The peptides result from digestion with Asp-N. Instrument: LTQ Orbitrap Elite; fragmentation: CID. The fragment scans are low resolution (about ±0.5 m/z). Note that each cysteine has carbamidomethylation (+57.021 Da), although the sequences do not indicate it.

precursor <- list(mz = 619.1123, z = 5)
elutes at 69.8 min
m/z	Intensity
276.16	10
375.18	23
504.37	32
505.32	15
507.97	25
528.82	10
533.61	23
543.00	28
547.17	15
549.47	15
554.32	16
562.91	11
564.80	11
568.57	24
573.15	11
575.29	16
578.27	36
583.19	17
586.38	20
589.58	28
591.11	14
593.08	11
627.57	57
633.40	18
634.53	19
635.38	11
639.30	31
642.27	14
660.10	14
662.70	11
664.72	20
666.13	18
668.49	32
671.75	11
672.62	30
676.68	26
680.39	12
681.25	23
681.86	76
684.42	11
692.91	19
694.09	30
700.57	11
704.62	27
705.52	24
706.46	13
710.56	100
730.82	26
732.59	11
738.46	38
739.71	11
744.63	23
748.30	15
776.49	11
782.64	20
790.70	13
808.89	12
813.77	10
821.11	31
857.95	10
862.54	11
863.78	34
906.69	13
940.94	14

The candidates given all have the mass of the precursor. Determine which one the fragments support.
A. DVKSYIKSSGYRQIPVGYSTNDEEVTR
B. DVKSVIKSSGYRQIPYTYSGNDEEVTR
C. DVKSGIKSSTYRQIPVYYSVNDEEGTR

It's A: DVKSYIKSSGYRQIPVGYSTNDEEVTR.

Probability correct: 0.99
Fragment ions: 276.16 -> y2, 375.18 -> y3, 504.37 -> y4, 575.29 -> b5-H2O or b15 3+, 633.40 -> y5, 692.91 -> b12 2+, 710.56 -> b19 3+, 748.30 -> y6, 813.77 -> b14 2+, 863.78 -> b23 3+